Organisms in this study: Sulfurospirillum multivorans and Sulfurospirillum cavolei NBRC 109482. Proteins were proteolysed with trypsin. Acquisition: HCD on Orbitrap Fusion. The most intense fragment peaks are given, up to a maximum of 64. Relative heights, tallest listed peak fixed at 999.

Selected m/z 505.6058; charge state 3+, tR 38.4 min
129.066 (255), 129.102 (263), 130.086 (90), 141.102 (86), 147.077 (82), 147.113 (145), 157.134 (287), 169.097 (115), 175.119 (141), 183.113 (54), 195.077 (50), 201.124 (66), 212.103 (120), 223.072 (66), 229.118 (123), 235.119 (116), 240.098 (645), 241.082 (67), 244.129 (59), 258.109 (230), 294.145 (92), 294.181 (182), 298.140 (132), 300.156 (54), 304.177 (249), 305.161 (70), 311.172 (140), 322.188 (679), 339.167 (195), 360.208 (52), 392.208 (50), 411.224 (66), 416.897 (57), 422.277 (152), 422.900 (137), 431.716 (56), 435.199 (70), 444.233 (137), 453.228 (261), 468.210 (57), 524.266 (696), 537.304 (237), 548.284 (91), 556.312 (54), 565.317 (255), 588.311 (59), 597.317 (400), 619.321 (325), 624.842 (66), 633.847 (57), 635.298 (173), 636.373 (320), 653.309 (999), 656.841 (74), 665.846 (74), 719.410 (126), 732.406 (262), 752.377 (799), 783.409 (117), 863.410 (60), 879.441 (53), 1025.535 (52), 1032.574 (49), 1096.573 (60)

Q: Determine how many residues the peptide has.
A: 13 residues long.

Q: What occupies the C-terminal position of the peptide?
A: Residue: lysine (K).

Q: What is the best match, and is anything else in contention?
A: AIHPAELM[+15.9949]VDKFK
Confidence: very strong, 99%

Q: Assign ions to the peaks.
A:
147.11  y1+
294.18  y2+
422.28  y3+
537.30  y4+
636.37  y5+
783.41  y6+
392.21  y6++
1025.54  y8+
1096.57  y9+
597.32  y10++
665.85  y11++
444.23  y11+++
322.19  b3+
619.32  b6+
732.41  b7+
879.44  b8+
129.10  y1-H2O+
130.09  y1-NH3+
719.41  y6-CH4SO+
360.21  y6-CH4SO++
1032.57  y9-CH4SO+
565.32  y10-CH4SO++
588.31  y10-H2O++
633.85  y11-CH4SO++
656.84  y11-H2O++
304.18  b3-H2O+
157.13  a2+
298.14  PAE internal
411.22  PAEL internal
435.20  HPAE internal